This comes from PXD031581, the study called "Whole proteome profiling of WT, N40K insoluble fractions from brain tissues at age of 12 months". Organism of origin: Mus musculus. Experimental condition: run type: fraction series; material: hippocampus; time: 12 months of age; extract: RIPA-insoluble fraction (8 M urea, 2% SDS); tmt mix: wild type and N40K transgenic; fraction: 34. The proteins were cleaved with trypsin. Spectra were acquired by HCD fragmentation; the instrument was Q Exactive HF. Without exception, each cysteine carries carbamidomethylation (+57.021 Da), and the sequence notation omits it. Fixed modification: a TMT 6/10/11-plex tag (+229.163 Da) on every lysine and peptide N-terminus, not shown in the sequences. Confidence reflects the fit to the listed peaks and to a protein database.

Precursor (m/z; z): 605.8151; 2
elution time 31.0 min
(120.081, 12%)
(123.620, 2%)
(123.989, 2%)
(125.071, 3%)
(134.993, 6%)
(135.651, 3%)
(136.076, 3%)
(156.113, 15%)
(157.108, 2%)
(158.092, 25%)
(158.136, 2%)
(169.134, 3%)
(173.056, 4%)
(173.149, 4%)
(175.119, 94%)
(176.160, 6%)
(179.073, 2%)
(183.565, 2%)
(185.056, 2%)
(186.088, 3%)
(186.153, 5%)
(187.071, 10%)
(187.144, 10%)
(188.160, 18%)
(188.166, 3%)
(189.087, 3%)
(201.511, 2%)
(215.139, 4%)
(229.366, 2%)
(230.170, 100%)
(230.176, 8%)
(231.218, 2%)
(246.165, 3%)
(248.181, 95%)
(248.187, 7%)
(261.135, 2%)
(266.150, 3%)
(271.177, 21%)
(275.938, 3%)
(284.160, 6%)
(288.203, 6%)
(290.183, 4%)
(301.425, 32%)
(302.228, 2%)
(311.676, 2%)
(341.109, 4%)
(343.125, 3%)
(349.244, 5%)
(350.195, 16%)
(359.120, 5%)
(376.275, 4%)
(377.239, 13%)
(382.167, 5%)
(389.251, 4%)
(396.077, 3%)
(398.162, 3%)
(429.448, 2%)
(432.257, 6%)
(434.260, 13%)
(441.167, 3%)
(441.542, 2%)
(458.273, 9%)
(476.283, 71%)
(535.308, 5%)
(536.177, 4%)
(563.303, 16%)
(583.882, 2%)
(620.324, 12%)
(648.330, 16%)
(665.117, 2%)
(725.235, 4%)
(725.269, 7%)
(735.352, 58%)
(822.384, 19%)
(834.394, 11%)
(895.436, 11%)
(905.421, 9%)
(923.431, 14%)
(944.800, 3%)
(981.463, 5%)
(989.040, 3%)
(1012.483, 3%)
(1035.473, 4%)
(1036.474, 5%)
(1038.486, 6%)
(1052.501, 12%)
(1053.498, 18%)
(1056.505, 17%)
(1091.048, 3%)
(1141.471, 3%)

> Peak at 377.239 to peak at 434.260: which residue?
The residue mass of glycine (G) is 57.021, which matches the gap of 57.021.

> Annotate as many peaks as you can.
175.12  y1 +R
288.20  y2 +I
389.25  y3 +T
476.28  y4 +S
648.33  y6 +GD
834.39  y8 +GE
377.24  b1 +F
434.26  b2 +G
563.30  b3 +E
620.32  b4 +G
735.35  b5 +D
822.38  b6 +S
923.43  b7 +T
157.11  y1-H2O
158.09  y1-NH3
271.18  y2-NH3
458.27  y4-H2O
905.42  b7-H2O
349.24  a1
535.31  a3
895.44  a7
173.06  int. GD
187.07  int. GE
187.14  int. TI-CO
189.09  int. ST
215.14  int. TI
359.12  int. GEGD
120.08  immonium F
230.17  cleaved tag

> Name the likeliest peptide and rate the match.
FGEGDSTIR
Conf.: very likely, 90%

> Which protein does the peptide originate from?
MAM domain-containing glycosylphosphatidylinositol anchor protein 2 (Mdga2, P60755), residues 723 to 731.

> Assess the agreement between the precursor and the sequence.
Theoretical m/z = 605.8169, thus error = -3.0 ppm.

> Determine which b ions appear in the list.
b1, b2, b3, b4, b5, b6 and b7.